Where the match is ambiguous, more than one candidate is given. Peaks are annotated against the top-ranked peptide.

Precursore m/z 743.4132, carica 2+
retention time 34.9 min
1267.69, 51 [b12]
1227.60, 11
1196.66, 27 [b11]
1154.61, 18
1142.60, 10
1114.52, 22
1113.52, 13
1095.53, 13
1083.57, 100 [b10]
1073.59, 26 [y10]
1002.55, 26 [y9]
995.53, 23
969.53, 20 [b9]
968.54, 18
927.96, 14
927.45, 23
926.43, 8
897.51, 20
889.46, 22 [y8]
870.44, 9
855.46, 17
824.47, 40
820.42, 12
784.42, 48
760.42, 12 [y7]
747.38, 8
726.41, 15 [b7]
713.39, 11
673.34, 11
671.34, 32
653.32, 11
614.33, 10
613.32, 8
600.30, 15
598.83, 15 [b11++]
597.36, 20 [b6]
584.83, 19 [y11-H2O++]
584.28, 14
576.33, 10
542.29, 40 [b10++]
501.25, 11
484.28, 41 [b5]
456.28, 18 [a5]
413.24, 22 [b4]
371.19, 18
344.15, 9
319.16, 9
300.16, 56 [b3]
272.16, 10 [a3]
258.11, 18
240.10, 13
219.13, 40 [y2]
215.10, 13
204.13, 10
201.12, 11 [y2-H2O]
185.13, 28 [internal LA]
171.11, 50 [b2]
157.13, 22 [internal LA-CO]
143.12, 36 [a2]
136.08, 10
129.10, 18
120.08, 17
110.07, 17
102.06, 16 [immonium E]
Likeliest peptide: GLELAIEKDNIALS
Confidence: 0.99
Competing matches: none found
Formula: C65H112N16O23
Intensity explained: 55%
Bonds covered: 10 of 13
Residues whose order the peaks leave open: G1-L2, K8-D9, L13-S14

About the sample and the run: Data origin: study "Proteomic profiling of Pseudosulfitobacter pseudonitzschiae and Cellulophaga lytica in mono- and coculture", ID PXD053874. The study's record names Cellulophaga lytica and Pseudosulfitobacter pseudonitzschiae. Sample details: material: cells from agar colonies; medium: RMAR agar (1.2% agar). Proteolytic enzyme: trypsin. The spectra come from Orbitrap Exploris 480, and fragmentation was by HCD.